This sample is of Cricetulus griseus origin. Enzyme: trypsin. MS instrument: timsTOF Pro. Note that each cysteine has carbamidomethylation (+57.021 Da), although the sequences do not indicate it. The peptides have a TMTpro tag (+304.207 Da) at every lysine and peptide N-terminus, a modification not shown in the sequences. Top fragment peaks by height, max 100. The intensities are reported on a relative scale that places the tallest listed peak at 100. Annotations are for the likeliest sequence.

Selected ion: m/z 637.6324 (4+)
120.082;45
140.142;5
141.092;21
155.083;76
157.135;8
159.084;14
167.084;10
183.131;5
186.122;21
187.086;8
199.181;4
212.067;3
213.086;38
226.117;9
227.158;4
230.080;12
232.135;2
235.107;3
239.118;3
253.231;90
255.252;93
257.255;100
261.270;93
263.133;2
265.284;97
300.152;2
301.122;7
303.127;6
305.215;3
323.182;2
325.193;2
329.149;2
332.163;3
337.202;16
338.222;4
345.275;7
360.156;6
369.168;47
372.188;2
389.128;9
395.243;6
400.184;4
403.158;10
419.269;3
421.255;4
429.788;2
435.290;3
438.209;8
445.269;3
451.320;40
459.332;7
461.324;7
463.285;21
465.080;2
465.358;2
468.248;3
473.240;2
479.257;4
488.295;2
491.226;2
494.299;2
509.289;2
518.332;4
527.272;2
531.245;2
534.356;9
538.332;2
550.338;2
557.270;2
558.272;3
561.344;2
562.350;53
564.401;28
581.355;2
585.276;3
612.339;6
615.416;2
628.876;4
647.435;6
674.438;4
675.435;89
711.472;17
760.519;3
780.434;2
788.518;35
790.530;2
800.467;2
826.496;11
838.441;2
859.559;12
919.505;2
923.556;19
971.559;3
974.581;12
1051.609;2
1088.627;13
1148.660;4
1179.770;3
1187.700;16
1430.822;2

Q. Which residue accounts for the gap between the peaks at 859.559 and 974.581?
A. The gap comes to 115.022. The residue that fits is aspartate (D), residue mass 115.027.

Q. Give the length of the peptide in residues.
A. A total of 19 residues.

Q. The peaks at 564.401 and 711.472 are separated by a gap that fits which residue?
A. The gap equals 147.071 and corresponds to phenylalanine (F), which has a residue mass of 147.068.

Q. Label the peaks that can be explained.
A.
b4 675.435
b3 562.350
immonium F 120.082
y1 451.320
b5 788.518
y2 564.401
b2 463.285
y5 923.556
y3 711.472
b9 1187.700
b8 1088.627
b6 859.559
b7 974.581
y4 826.496
int. PGA 226.117
a3 534.356
int. PDF 360.156
y8 1148.660
int. ADNV 400.184
a2 435.290
intact tag 305.215
a5 760.519
b2-H2O 445.269
int. PDFL 473.240
y7 1051.609

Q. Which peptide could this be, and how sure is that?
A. GTVLLADNVIVPGAPDFLK, probability 0.99

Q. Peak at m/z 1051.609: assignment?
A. m/z: 1051.609 | Ion: y7 | Description: the last 7 residues (GAPDFLK), charge 1+

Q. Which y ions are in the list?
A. y1, y2, y3, y4, y5, y7 and y8.

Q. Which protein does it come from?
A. Catechol O-methyltransferase (Comt, G3HEP7), residues 207 to 225; it is shared, with other genes numbering 1.